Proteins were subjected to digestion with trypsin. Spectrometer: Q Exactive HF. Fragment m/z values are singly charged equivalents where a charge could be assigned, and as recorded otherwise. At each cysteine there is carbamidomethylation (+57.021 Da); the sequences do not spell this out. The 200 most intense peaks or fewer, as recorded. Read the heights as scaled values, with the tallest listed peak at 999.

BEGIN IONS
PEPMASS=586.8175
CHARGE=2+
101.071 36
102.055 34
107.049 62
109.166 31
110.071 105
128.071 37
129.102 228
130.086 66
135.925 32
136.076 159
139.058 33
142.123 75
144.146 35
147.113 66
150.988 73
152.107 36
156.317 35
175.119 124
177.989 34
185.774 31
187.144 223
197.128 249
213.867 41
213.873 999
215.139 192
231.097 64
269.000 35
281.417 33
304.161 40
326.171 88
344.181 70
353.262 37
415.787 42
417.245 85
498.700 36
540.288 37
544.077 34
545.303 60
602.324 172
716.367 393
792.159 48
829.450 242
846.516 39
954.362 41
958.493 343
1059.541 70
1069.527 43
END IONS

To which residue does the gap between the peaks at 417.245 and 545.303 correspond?
Between the peaks lies a gap of 128.058, matching glutamine (Q), for which the residue mass is 128.059.

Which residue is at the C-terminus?
The residue is arginine (R).

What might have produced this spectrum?
LTELNGQIER
Confidence in the match: secure, 99%

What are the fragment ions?
101.071 = immonium Q, 102.055 = immonium E, 175.119 = y1, 187.144 = a2, 197.128 = b2-H2O, 215.139 = b2, 231.097 = internal TE, 304.161 = y2, 326.171 = b3-H2O, 344.181 = b3, 417.245 = y3, 545.303 = y4, 602.324 = y5, 716.367 = y6, 829.450 = y7, 958.493 = y8, 1059.541 = y9

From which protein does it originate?
HlyD family of secretion proteins (hlyD, P74175), residues 413 to 422.

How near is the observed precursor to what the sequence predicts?
Calculated m/z 586.8171 implies an error of +0.6 ppm.

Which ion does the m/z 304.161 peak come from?
Peak m/z 304.161 -> y2: the last 2 residues (ER), charge 1+.

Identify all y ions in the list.
y1, y2, y3, y4, y5, y6, y7, y8 and y9.